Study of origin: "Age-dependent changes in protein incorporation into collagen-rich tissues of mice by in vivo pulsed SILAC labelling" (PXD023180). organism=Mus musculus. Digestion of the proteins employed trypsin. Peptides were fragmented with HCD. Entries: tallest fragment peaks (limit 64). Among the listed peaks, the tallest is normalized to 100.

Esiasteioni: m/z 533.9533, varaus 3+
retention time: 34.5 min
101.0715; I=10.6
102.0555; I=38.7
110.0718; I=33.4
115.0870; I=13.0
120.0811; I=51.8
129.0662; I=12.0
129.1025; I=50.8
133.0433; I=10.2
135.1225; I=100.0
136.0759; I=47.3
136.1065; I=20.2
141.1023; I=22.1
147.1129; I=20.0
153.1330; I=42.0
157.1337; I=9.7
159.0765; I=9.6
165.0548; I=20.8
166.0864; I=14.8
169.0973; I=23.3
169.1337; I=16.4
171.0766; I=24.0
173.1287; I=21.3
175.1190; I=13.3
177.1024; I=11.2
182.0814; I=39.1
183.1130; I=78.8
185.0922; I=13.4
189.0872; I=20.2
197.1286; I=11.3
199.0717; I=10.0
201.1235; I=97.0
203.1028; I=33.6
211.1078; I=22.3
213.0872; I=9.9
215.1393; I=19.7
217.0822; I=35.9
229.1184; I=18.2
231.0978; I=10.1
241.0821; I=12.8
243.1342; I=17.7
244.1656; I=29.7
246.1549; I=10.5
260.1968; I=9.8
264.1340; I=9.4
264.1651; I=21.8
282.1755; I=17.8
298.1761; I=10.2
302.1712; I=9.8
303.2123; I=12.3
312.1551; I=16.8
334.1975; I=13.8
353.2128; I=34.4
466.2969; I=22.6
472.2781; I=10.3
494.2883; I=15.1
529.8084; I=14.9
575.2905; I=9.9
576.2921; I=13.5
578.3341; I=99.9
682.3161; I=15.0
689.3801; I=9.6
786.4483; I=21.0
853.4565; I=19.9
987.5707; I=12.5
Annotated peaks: [(153.1330, "y1 +K[Label:13C(6)]"), (282.1755, "y2 +E"), (353.2128, "y3 +A"), (466.2969, "y4 +L"), (853.4565, "y7 +C[Carbamidomethyl]NL"), (987.5707, "y8 +K[Label:13C(6)]"), (494.2883, "y8(2+)"), (529.8084, "y9(2+) +A"), (578.3341, "y10(2+) +P"), (229.1184, "b2 +EV"), (135.1225, "y1-H2O"), (136.1065, "y1-NH3"), (264.1651, "y2-H2O"), (211.1078, "b2-H2O"), (312.1551, "b3-H2O"), (102.0555, "a1"), (201.1235, "a2"), (302.1712, "a3"), (303.2123, "internal-PAK[Label:13C(6)]"), (133.0433, "imm(C(cam))")]
Sequence: EVTDPAK[Label:13C(6)]C[Carbamidomethyl]NLLAEK[Label:13C(6)] - very high, 99%
Modifications: a heavy SILAC label on K7, carbamidomethylation on C8 and a heavy SILAC label on K14; Elemental formula: C55[13C]12H114N18O24S; Theoretical neutral mass: 1598.8377 Da; Mass error: +0.3 ppm; Source protein: Alpha-2-HS-glycoprotein (Ahsg, P29699); Protein positions: 212-225; Protein's organism: Mus musculus; Stretches of unproven order: E1-V2, T3-D4, C8-L10